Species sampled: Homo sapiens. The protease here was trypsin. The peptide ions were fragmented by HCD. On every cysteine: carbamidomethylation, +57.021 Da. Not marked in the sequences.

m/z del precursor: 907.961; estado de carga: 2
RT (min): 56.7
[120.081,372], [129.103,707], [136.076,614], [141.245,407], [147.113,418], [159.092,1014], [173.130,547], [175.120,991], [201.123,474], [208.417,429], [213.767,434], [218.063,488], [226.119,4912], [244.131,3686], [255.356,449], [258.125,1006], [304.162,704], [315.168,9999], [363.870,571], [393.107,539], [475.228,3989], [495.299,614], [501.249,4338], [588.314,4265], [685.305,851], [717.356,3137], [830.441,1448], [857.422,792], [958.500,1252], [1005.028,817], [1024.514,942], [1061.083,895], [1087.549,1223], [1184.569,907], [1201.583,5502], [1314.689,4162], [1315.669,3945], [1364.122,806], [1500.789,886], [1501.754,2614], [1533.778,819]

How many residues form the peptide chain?
It has 15 residues.

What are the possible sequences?
[Carbamyl]-TVAWLNEQLELGNER - firm, 99%

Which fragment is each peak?
315.168 -> b3, 1201.583 -> y10, 226.119 -> b2-18, 501.249 -> b4, 588.314 -> y5, 475.228 -> y4, 244.131 -> b2, 717.356 -> y6, 830.441 -> y7, 958.500 -> y8, 1087.549 -> y9, 159.092 -> imm(W), 258.125 -> internal AW, 175.120 -> y1, 1184.569 -> y10-17, 857.422 -> b7, 304.162 -> y2

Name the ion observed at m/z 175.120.
mz=175.120; ion=y1; description=the last residue (R), charge 1+